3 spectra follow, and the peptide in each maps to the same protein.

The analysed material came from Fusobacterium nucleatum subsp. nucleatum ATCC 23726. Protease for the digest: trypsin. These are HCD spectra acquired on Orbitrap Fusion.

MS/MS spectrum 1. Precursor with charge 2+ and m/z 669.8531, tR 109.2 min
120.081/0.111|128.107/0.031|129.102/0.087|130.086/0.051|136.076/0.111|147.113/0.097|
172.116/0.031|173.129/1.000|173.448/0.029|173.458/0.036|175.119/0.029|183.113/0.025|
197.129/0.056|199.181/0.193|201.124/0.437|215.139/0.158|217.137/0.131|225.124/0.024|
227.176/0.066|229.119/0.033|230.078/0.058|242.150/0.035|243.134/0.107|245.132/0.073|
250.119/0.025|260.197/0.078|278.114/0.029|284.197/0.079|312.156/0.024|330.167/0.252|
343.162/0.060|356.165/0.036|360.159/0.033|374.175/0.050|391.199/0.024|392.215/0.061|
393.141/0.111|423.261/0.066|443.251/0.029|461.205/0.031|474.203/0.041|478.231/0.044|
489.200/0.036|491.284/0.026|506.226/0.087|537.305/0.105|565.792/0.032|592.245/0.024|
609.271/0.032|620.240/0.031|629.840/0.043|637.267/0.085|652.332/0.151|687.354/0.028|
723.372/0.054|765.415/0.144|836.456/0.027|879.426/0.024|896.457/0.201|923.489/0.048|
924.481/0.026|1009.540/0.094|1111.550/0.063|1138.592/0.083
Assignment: SIEIMIDNYLK
Certainty: 0.99
Labelled peaks: 173.13 [a2], 201.12 [b2], 330.17 [b3], 896.46 [y7], 215.14 [int(IE-CO)], 652.33 [y5], 765.42 [y6], 217.14 [int(IM-CO)], 393.14 [int(DNY)], 136.08 [imm(Y)], 243.13 [int(IE)], 537.31 [y4], 147.11 [y1], 1009.54 [y8], 129.10 [y1-H2O], 506.23 [int(IDNY)], 1138.59 [y9], 260.20 [y2], 245.13 [int(IM)], 423.26 [y3], 343.16 [int(IDN)], 230.08 [int(DN)], 130.09 [y1-NH3], 374.18 [int(EIM)], 474.20 [int(MIDN)], 356.17 [int(EIM-H2O)], 229.12 [int(ID)], 360.16 [int(MID)], 278.11 [int(NY)], 443.25 [b4], 250.12 [int(NY-CO)], 183.11 [b2-H2O], 879.43 [y7-NH3], 225.12 [int(IE-H2O)], 391.20 [int(NYL)], 312.16 [b3-H2O]

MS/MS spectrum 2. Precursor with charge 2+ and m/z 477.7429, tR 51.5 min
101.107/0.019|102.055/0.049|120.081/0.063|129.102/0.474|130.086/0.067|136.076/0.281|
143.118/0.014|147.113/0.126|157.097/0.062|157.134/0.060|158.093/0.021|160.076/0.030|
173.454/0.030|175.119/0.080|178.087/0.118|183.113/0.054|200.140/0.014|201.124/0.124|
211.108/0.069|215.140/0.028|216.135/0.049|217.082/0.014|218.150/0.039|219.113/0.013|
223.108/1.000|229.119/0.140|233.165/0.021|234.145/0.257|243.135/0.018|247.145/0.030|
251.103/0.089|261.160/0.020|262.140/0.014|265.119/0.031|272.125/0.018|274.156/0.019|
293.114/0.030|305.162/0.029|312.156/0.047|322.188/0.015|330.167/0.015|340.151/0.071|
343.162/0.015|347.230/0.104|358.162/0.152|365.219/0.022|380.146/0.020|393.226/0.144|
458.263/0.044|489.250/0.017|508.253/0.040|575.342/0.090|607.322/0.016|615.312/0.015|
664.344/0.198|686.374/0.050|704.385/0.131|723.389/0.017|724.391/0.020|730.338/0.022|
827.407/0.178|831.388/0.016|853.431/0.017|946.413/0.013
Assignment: SYEVEISK
Certainty: 0.99
Labelled peaks: 223.11 [a2], 129.10 [y1-H2O], 136.08 [imm(Y)], 234.15 [y2], 358.16 [int(EVE)], 229.12 [int(EV)], 704.39 [y6], 147.11 [y1], 201.12 [int(IS)], 347.23 [y3], 575.34 [y5], 251.10 [b2], 340.15 [int(EVE-H2O)], 211.11 [int(EV-H2O)], 130.09 [y1-NH3], 183.11 [int(IS-H2O)], 686.37 [y6-H2O], 102.06 [imm(E)], 216.14 [y2-H2O], 312.16 [int(EIS-H2O)], 458.26 [y4-H2O], 265.12 [int(YE-CO)], 293.11 [int(YE)], 215.14 [int(EI-CO)], 380.15 [b3], 101.11 [imm(K)], 243.14 [int(EI)], 330.17 [int(EIS)]
Likely also present: KYGVDAFR, charge 2, m/z 478.25; its peaks: 175.12 [y1], 322.19 [y2], 393.23 [y3], 508.25 [y4], 607.32 [y5], 664.34 [y6], 827.41 [y7]

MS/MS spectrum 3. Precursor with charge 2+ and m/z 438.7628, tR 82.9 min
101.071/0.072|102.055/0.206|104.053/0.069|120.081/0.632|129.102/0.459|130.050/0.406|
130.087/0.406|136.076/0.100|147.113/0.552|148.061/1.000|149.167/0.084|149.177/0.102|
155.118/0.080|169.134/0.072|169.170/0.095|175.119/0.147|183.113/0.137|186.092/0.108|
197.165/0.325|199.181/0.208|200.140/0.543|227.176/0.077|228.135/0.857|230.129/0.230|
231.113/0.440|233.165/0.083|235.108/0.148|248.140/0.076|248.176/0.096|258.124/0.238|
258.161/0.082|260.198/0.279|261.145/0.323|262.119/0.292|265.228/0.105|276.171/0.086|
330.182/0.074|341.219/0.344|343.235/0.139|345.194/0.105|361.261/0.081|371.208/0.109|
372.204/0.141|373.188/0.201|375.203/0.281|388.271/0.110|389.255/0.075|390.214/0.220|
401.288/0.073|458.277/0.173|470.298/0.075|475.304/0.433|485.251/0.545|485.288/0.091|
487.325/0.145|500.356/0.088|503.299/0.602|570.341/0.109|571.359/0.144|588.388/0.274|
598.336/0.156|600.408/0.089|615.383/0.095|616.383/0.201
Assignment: KFNIIIE
Certainty: 0.95
Labelled peaks: 148.06 [y1], 120.08 [imm(F)], 503.30 [b4], 475.30 [a4], 130.05 [y1-H2O], 341.22 [int(NII)], 261.15 [y2], 375.20 [int(FNI)], 588.39 [a5], 390.21 [b3], 102.06 [imm(E)], 373.19 [b3-NH3], 616.38 [b5], 372.20 [b3-H2O], 248.18 [a2], 485.29 [b4-H2O], 276.17 [b2], 258.16 [b2-H2O]

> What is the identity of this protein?
Transcriptional regulator, Fis family (HMPREF0397_0406, D5RB21).

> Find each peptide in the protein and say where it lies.
SYEVEISK (159-166), SIEIMIDNYLK (195-205), KFNIIIE (259-265).

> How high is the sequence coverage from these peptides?
Sequence coverage: 26/265 residues, 10%.